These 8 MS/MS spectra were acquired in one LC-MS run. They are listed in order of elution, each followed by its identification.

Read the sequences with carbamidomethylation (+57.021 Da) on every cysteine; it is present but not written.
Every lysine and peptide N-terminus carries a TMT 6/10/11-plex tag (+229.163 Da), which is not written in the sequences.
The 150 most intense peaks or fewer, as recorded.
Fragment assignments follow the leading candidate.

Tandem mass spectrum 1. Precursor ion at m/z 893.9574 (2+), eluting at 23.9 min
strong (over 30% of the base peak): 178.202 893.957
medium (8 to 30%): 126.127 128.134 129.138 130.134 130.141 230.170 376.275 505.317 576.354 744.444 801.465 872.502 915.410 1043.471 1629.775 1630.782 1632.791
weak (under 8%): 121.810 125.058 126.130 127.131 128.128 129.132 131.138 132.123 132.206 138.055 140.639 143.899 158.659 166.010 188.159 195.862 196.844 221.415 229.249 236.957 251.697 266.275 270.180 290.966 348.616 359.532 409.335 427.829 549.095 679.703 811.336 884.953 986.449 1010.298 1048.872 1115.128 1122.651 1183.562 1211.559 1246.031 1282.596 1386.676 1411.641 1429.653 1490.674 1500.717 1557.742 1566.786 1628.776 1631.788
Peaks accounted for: y1 (376.275), y2 (505.317), y3 (576.354), y5 (744.444), y6 (801.465), y7 (872.502), y15 (1386.676), y17 (1500.717), b11 (915.410), b12 (986.449), b13 (1043.471), b15 (1211.559), b16 (1282.596), b17 (1411.641), a15 (1183.562), precursor-H2O++ (884.953), precursor++ (893.957), cleaved tag (230.170), tag reporter (126.127), tag reporter (126.130), tag reporter (127.131), tag reporter (128.128), tag reporter (128.134), tag reporter (129.132), tag reporter (129.138), tag reporter (130.134), tag reporter (130.141), tag reporter (131.138)
Possible sequences:
* GGGGGGGGGGDAGPAAEK	0.90
Modified residues: only the fixed ones; Molecular formula: C67[13C]8H121N21[15N]2O27; Share of listed intensity explained: 62%; Bond coverage: 8 of 17

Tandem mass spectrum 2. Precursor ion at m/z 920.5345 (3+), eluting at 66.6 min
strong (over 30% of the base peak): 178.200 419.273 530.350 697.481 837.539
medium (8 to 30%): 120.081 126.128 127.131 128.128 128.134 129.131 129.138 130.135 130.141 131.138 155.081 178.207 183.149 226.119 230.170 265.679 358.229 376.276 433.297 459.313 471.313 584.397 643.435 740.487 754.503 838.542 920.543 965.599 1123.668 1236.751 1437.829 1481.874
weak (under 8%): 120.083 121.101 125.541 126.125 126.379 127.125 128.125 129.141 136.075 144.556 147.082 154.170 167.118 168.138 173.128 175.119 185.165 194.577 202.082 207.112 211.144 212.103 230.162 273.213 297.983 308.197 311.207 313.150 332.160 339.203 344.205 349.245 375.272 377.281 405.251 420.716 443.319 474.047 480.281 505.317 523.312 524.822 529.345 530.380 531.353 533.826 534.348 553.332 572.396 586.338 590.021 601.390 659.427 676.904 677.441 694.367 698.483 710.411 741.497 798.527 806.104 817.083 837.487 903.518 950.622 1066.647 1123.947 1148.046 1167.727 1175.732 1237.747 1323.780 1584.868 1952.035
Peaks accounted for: y1 (376.276), y2 (433.297), y3 (530.350), y3++ (265.679), y4 (643.435), y5 (740.487), y6 (837.539), y6++ (419.273), y7 (950.622), y10 (1175.732), b1 (358.229), b2 (471.313), b3 (584.397), b4 (697.481), b5 (754.503), b7 (965.599), b8 (1066.647), b9 (1123.668), b10 (1236.751), b11 (1323.780), b13 (1437.829), b14 (1584.868), a2 (443.319), internal GP (155.081), internal LP-CO (183.149), internal SGG (202.082), internal LP (211.144), internal PN (212.103), internal PGA (226.119), internal LPP (308.197), internal PNT (313.150), internal PGAL (339.203), internal PPLP (405.251), cleaved tag (230.170), tag reporter (126.125), tag reporter (126.128), tag reporter (127.125), tag reporter (127.131), tag reporter (128.125), tag reporter (128.128), tag reporter (128.134), tag reporter (129.131), tag reporter (129.138), tag reporter (129.141), tag reporter (130.135), tag reporter (130.141), tag reporter (131.138), y1 13C (377.281), y3 13C (531.353), b4 13C (698.483), y5 13C (741.497), y6 13C (838.542), b10 13C (1237.747)
Possible sequences:
* QILLGPNTGLSGGM[Oxidation]PGALPPLPGK	0.99
Modified residues: oxidation on M14; Molecular formula: C119[13C]8H213N29[15N]2O34S; Share of listed intensity explained: 73%; Bond coverage: 19 of 23

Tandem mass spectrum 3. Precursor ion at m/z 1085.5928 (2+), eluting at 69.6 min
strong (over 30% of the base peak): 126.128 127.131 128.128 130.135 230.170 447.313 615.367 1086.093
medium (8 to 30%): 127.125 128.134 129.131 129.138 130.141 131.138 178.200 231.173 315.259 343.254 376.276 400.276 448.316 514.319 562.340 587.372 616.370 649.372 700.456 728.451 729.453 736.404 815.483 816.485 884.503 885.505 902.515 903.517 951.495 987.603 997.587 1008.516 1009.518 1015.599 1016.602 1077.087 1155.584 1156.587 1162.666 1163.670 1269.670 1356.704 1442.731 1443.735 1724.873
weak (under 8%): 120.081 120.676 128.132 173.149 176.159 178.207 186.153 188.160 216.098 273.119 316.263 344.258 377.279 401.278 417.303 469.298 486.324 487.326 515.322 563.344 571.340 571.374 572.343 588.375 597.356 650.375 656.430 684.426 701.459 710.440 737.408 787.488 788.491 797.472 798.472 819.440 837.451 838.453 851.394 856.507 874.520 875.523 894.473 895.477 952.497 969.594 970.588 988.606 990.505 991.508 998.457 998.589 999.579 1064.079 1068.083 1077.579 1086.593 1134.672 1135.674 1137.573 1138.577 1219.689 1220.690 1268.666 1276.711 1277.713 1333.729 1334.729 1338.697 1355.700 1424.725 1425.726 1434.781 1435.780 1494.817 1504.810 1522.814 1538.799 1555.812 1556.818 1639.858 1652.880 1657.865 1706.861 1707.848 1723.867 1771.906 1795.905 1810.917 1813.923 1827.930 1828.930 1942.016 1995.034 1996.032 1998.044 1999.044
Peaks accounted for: y1 (376.276), y2 (447.313), y3 (562.340), y4 (649.372), y5 (736.404), y6 (837.451), y7 (894.473), y8 (951.495), y9 (1008.516), y10 (1155.584), y11 (1268.666), y12 (1355.700), y13 (1442.731), y14 (1555.812), y17 (1827.930), b1 (343.254), b2 (400.276), b3 (514.319), b4 (615.367), b5 (728.451), b6 (815.483), b7 (902.515), b8 (1015.599), b9 (1162.666), b10 (1219.689), b11 (1276.711), b12 (1333.729), b13 (1434.781), b16 (1723.867), y6-H2O (819.440), y9-H2O (990.505), y10-H2O (1137.573), y13-H2O (1424.725), y14-NH3 (1538.799), y17-NH3 (1810.917), b4-H2O (597.356), b5-H2O (710.440), b6-H2O (797.472), b7-H2O (884.503), b8-H2O (997.587), a1 (315.259), a3 (486.324), a4 (587.372), a5 (700.456), a6 (787.488), a7 (874.520), a8 (987.603), a9 (1134.672), precursor-NH3++ (1077.087), internal NT (216.098), internal GNT (273.119), imm. F (120.081), cleaved tag (230.170), tag reporter (126.128), tag reporter (127.125), tag reporter (127.131), tag reporter (128.128), tag reporter (128.132), tag reporter (128.134), tag reporter (129.131), tag reporter (129.138), tag reporter (130.135), tag reporter (130.141), tag reporter (131.138), cleaved tag 13C (231.173), a1 13C (316.263), b1 13C (344.258), y1 13C (377.279), b2 13C (401.278), y2 13C (448.316), a3 13C (487.326), b3 13C (515.322), y3 13C (563.344), a4 13C (588.375), b4 13C (616.370), y4 13C (650.375), a5 13C (701.459), b5 13C (729.453), y5 13C (737.408), a6 13C (788.491), b6-H2O 13C (798.472), b6 13C (816.485), y6 13C (838.453), a7 13C (875.523), b7-H2O 13C (885.505), y7 13C (895.477), b7 13C (903.517), y8 13C (952.497), a8 13C (988.606), y9-H2O 13C (991.508), b8-H2O 13C (998.589), y9 13C (1009.518), b8 13C (1016.602), a9 13C (1135.674), y10-H2O 13C (1138.577), y10 13C (1156.587), y11 13C (1269.670), y12 13C (1356.704), b13 13C (1435.780)
Possible sequences:
* LGNTISSLFGGGTSSDAK	0.99
Modified residues: only the fixed ones; Molecular formula: C88[13C]8H158N22[15N]2O32; Share of listed intensity explained: 81%; Bond coverage: 17 of 17

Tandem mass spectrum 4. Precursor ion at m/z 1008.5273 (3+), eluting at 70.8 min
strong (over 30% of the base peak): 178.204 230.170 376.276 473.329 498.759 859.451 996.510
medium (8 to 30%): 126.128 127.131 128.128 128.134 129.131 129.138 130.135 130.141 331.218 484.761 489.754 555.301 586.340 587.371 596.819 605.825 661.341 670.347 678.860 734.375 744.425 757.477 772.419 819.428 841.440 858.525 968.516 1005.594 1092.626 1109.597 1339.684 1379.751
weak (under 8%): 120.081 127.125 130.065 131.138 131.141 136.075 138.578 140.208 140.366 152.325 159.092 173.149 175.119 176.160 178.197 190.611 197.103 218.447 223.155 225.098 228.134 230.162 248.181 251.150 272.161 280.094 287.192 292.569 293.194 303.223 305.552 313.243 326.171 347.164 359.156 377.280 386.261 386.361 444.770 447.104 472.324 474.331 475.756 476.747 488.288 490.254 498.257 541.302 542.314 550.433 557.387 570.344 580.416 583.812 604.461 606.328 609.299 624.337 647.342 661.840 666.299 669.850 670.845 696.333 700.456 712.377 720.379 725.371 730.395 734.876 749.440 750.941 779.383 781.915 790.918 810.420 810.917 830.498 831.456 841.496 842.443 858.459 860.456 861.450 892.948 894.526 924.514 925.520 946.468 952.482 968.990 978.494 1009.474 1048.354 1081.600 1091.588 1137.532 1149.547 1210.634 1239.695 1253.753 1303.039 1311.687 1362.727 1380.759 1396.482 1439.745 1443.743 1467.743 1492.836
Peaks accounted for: y1 (376.276), y2 (473.329), y3 (587.371), y4 (700.456), y5 (757.477), y6 (858.525), y7 (1005.594), y8 (1092.626), y9 (1239.695), y11 (1443.743), b1 (331.218), b4 (586.340), b5 (772.419), b6 (859.451), b7 (996.510), b7++ (498.759), b8 (1109.597), b8++ (555.301), b9 (1210.634), b9++ (605.825), b10 (1339.684), b10++ (670.347), b11 (1467.743), b11++ (734.375), b12++ (790.918), b13++ (819.428), b14++ (892.948), y3-NH3 (570.344), y6-NH3 (841.496), y11-CH4SO (1379.751), y12-CH4SO (1492.836), b6-H2O (841.440), b7-H2O (978.494), b7-H2O++ (489.754), b8-H2O (1091.588), b9-H2O++ (596.819), b10-H2O++ (661.341), b11-H2O++ (725.371), b12-H2O++ (781.915), b13-H2O++ (810.420), a1 (303.223), a5 (744.425), a6 (831.456), a7 (968.516), a8 (1081.600), a10 (1311.687), a11 (1439.745), internal SH-CO (197.103), internal HI-CO (223.155), internal SH (225.098), internal LN (228.134), internal HI (251.150), internal TGL (272.161), internal TEQ (359.156), internal PGTWSH (666.299), imm. F (120.081), imm. W (159.092), cleaved tag (230.170), tag reporter (126.128), tag reporter (127.125), tag reporter (127.131), tag reporter (128.128), tag reporter (128.134), tag reporter (129.131), tag reporter (129.138), tag reporter (130.135), tag reporter (130.141), tag reporter (131.138), tag reporter (131.141), y1 13C (377.280), y2 13C (474.331), b7-H2O++ 13C (490.254), b9++ 13C (606.328), b10-H2O++ 13C (661.840), b10++ 13C (670.845), b11++ 13C (734.876), b13-H2O++ 13C (810.917), b6-H2O 13C (842.443), b6 13C (860.456), y11-CH4SO 13C (1380.759)
Possible sequences:
* TPGTWSHITEQIGM[Oxidation]FSFTGLNPK	0.99
Modified residues: oxidation on M14; Molecular formula: C132[13C]8H213N31[15N]2O39S; Share of listed intensity explained: 76%; Bond coverage: 20 of 22

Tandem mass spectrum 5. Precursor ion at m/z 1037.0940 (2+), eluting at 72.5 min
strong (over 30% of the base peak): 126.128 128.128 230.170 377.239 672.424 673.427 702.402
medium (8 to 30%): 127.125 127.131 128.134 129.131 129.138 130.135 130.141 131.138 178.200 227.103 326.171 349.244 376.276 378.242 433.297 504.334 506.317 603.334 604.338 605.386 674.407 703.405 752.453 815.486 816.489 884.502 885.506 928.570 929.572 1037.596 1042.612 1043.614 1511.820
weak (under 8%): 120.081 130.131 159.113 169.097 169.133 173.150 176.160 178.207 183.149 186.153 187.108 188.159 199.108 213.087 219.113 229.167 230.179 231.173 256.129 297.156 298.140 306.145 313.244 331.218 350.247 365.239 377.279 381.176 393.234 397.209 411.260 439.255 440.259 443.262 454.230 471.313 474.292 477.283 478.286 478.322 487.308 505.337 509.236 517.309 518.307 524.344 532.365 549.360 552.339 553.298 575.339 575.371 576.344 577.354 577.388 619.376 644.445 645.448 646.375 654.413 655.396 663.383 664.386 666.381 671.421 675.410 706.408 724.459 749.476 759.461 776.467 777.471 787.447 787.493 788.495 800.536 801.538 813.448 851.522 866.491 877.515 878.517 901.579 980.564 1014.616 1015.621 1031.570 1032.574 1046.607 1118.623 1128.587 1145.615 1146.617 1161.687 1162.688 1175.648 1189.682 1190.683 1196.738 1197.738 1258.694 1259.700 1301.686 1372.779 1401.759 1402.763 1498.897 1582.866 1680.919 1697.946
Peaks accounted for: y1 (376.276), y2 (504.334), y3 (575.371), y4 (672.424), y5 (787.447), y6 (884.502), y7 (1031.570), y8 (1145.615), y9 (1258.694), b1 (377.239), b2 (474.292), b3 (603.334), b4 (702.402), b5 (815.486), b6 (928.570), b7 (1042.612), b8 (1189.682), b10 (1401.759), y2-NH3 (487.308), y4-H2O (654.413), y4-NH3 (655.396), y6-H2O (866.491), y8-NH3 (1128.587), y12-NH3 (1582.866), a1 (349.244), a3 (575.339), a4 (674.407), a5 (787.493), a7 (1014.616), a8 (1161.687), internal PA (169.097), internal PE-CO (199.108), internal PD (213.087), internal PE (227.103), internal PAQ (297.156), internal PEV (326.171), internal PDPA (381.176), internal PEVI (439.255), internal PDPAQ (509.236), internal PEVII (552.339), internal PEVIIN (666.381), imm. F (120.081), cleaved tag (230.170), tag reporter (126.128), tag reporter (127.125), tag reporter (127.131), tag reporter (128.128), tag reporter (128.134), tag reporter (129.131), tag reporter (129.138), tag reporter (130.131), tag reporter (130.135), tag reporter (130.141), tag reporter (131.138), cleaved tag 13C (231.173), a1 13C (350.247), y1 13C (377.279), b1 13C (378.242), internal PEVI 13C (440.259), y2 13C (505.337), b3 13C (604.338), y4 13C (673.427), a4 13C (675.410), b4 13C (703.405), a5 13C (788.495), b5 13C (816.489), y6 13C (885.506), b6 13C (929.572), y7 13C (1032.574), b7 13C (1043.614), y9 13C (1259.700), b10 13C (1402.763)
Possible sequences:
* FPEVIINFPDPAQK	0.99
Modified residues: only the fixed ones; Molecular formula: C93[13C]8H155N19[15N]2O25; Share of listed intensity explained: 76%; Bond coverage: 13 of 13

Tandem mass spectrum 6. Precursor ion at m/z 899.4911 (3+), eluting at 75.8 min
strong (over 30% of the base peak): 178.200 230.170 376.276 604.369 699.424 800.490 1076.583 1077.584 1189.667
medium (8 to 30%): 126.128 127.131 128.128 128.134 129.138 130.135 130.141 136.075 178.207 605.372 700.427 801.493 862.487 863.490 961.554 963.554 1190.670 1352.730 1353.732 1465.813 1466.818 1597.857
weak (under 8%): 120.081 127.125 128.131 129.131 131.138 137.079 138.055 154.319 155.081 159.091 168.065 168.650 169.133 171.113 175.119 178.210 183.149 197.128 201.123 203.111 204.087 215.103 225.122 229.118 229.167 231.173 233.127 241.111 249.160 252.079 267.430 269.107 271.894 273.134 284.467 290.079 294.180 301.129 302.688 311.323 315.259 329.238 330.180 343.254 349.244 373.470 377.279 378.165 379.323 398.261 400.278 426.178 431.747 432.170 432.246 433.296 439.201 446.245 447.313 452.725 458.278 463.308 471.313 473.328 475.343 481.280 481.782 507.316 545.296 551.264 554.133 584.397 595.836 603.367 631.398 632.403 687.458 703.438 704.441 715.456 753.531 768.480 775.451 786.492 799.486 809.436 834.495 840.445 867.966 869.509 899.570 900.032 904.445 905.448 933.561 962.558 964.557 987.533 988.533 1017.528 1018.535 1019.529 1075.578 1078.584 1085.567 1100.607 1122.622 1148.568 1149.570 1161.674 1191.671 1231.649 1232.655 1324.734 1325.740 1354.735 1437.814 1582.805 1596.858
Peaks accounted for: y1 (376.276), y2 (507.316), y3 (604.369), y3++ (302.688), y4 (703.438), y5 (800.490), y6 (963.554), y7 (1100.607), y8 (1231.649), b1 (343.254), b2 (471.313), b3 (584.397), b4 (699.424), b5 (862.487), b6 (961.554), b7 (1076.583), b8 (1189.667), b9 (1352.730), b10 (1465.813), b11 (1596.858), a1 (315.259), a5 (834.495), a6 (933.561), a8 (1161.674), a9 (1324.734), a10 (1437.814), internal PV-CO (169.133), internal PV (197.128), internal LD-CO (201.123), internal VD (215.103), internal LD (229.118), internal MH-CO (241.111), internal MH (269.107), internal HY-CO (273.134), internal PVP (294.180), internal HY (301.129), internal DYV (378.165), internal MHY (432.170), imm. Y (136.075), cleaved tag (230.170), tag reporter (126.128), tag reporter (127.125), tag reporter (127.131), tag reporter (128.128), tag reporter (128.131), tag reporter (128.134), tag reporter (129.131), tag reporter (129.138), tag reporter (130.135), tag reporter (130.141), tag reporter (131.138), imm. Y 13C (137.079), cleaved tag 13C (231.173), y1 13C (377.279), y3 13C (605.372), b4 13C (700.427), y4 13C (704.441), y5 13C (801.493), b5 13C (863.490), b6 13C (962.558), y6 13C (964.557), b7 13C (1077.584), b7 13C2 (1078.584), b8 13C (1190.670), b8 13C2 (1191.671), y8 13C (1232.655), a9 13C (1325.740), b9 13C (1353.732), b9 13C2 (1354.735), b10 13C (1466.818), b11 13C (1597.857)
Possible sequences:
* LQLDYVDLYIMHYPVPMK	0.99
Modified residues: only the fixed ones; Molecular formula: C122[13C]8H200N24[15N]2O31S2; Share of listed intensity explained: 80%; Bond coverage: 17 of 17

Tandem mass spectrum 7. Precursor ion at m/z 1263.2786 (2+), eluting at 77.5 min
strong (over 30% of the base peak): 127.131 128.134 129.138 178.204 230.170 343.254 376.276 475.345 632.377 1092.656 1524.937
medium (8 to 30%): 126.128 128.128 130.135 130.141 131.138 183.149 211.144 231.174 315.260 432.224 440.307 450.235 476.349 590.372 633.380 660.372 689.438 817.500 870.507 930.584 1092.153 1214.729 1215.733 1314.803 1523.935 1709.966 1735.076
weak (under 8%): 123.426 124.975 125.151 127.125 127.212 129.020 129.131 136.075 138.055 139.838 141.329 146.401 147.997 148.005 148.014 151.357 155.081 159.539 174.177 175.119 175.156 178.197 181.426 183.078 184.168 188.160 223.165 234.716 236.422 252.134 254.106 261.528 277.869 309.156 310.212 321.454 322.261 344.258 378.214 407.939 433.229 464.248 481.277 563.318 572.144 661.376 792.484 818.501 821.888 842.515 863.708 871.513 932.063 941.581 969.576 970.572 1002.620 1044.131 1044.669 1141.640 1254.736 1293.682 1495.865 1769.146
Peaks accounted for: y1 (376.276), y2 (475.345), y3 (590.372), y4 (689.438), y5 (817.500), y6 (930.584), y9 (1214.729), y12 (1523.935), y19++ (1092.153), b1 (343.254), b2 (440.307), b6 (792.484), b8 (1002.620), a1 (315.260), internal PPG (252.134), internal PIV (310.212), internal PPGPT (450.235), internal PIVGN (481.277), internal PGPTPL (563.318), cleaved tag (230.170), tag reporter (126.128), tag reporter (127.125), tag reporter (127.131), tag reporter (128.128), tag reporter (128.134), tag reporter (129.131), tag reporter (129.138), tag reporter (130.135), tag reporter (130.141), tag reporter (131.138), cleaved tag 13C (231.174), b1 13C (344.258), y2 13C (476.349), y5 13C (818.501), y9 13C (1215.733), y12 13C (1524.937)
Possible sequences:
* LPPGPTPLPIVGNILQVDVK	0.99
Modified residues: only the fixed ones; Molecular formula: C113[13C]8H203N25[15N]2O30; Share of listed intensity explained: 56%; Bond coverage: 11 of 19

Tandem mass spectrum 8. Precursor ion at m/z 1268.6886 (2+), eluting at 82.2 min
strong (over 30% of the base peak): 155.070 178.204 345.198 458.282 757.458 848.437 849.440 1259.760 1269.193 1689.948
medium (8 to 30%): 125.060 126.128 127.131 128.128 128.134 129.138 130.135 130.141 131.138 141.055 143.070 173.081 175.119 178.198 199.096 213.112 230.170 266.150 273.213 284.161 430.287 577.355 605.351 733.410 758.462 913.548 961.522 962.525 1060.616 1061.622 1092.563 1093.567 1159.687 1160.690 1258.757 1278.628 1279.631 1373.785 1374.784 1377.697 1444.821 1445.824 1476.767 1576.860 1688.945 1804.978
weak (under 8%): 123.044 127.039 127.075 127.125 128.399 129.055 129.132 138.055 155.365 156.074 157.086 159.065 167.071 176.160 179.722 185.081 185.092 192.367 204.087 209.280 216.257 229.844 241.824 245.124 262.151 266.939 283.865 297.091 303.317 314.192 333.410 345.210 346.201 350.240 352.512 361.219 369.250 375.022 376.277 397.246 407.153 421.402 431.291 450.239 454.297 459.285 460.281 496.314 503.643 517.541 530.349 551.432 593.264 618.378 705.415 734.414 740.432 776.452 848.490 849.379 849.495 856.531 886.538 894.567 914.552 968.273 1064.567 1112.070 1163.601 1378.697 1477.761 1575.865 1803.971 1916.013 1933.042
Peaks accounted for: y1 (175.119), y2 (262.151), y3 (361.219), y7 (757.458), y8 (856.531), y9 (913.548), y10 (1060.616), y11 (1159.687), y12 (1258.757), y13 (1373.785), y14 (1444.821), y15 (1575.865), y16 (1688.945), y17 (1803.971), b1 (345.198), b2 (458.282), b3 (605.351), b4 (733.410), b5 (848.437), b6 (961.522), b7 (1092.563), b8 (1163.601), b9 (1278.628), b10 (1377.697), b11 (1476.767), y2-NH3 (245.124), y7-NH3 (740.432), a2 (430.287), a3 (577.355), a4 (705.415), a7 (1064.567), internal PS (185.092), internal VPS-H2O (266.150), internal VPS (284.161), internal PSVI (397.246), internal PSVIV (496.314), cleaved tag (230.170), tag reporter (126.128), tag reporter (127.125), tag reporter (127.131), tag reporter (128.128), tag reporter (128.134), tag reporter (129.132), tag reporter (129.138), tag reporter (130.135), tag reporter (130.141), tag reporter (131.138), b1 13C (346.201), a2 13C (431.291), b2 13C (459.285), b4 13C (734.414), y7 13C (758.462), b5 13C (849.440), y9 13C (914.552), b6 13C (962.525), y10 13C (1061.622), b7 13C (1093.567), y11 13C (1160.690), y12 13C (1259.760), b9 13C (1279.631), y13 13C (1374.784), b10 13C (1378.697), y14 13C (1445.824), b11 13C (1477.761)
Possible sequences:
* DLFQDLMADVVFGVPSVIVSR	0.99
Modified residues: only the fixed ones; Molecular formula: C113[13C]4H187N26[15N]O33S; Share of listed intensity explained: 62%; Bond coverage: 17 of 20

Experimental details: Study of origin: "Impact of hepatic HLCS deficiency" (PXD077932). The analysed material came from Mus musculus. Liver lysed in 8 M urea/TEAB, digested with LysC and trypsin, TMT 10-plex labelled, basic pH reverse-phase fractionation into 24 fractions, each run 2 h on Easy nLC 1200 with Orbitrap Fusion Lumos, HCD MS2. The sample: run type: fraction series; material: liver; genotype: Hlcs floxed; time: 24 h fasted; tmt mix: eGFP-injected control and iCre-injected Hlcs liver knockout; fraction: 12. Protease used: trypsin. The spectra come from Orbitrap Fusion Lumos, and fragmentation was by HCD.